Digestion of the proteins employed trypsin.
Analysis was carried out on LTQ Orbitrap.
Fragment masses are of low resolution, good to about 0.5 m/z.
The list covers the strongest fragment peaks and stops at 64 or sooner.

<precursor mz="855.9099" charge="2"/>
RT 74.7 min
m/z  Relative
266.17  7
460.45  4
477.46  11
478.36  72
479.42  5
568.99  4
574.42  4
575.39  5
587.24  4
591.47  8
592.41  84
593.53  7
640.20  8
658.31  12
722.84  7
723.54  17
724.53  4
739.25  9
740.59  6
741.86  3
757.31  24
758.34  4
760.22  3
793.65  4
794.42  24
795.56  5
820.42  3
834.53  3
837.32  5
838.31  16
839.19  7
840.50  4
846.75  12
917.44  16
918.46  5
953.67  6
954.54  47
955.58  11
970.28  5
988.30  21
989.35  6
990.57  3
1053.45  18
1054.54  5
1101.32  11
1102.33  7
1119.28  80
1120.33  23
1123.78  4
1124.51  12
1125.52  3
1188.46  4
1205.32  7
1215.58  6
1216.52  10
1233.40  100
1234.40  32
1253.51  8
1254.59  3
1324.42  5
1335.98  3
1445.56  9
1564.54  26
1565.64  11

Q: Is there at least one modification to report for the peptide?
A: Yes. Modification(s): carbamidomethylation on C9 and a heavy SILAC label on K16.

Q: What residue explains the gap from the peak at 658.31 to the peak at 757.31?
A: Measured gap 99.00 versus residue mass 99.07: a match to valine (V).

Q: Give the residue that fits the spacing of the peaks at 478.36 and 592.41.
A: They sit 114.05 apart, and that matches asparagine (N) (residue mass 114.04).

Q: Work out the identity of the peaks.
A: y2 (266.17), y4 (478.36), y4 M+1 (479.42), y5-H2O (574.42), y5-NH3 (575.39), b6 (587.24), y5 (592.41), y5 M+1 (593.53), b7-H2O (640.20), b7 (658.31), y6 (723.54), y6 M+1 (724.53), b8-H2O (739.25), b8 (757.31), b8 M+1 (758.34), y7 (794.42), y7 M+1 (795.56), p-H2O^2 (846.75), b9 (917.44), b9 M+1 (918.46), y8 (954.54), y8 M+1 (955.58), b10-H2O (970.28), b10 (988.30), b10 M+1 (989.35), y9 (1053.45), y9 M+1 (1054.54), b11-H2O (1101.32), b11-H2O M+1 (1102.33), b11 (1119.28), b11 M+1 (1120.33), y10 (1124.51), y10 M+1 (1125.52), b12-H2O (1215.58), b12-NH3 (1216.52), b12 (1233.40), b12 M+1 (1234.40), y11 (1253.51), y11 M+1 (1254.59), y12 (1324.42), b14 (1445.56)

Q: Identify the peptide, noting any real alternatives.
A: SEVAAEAVC(+57.02)AMNPDLK(+6.02) (prob. 99%)

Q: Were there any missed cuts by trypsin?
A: The peptide contains none.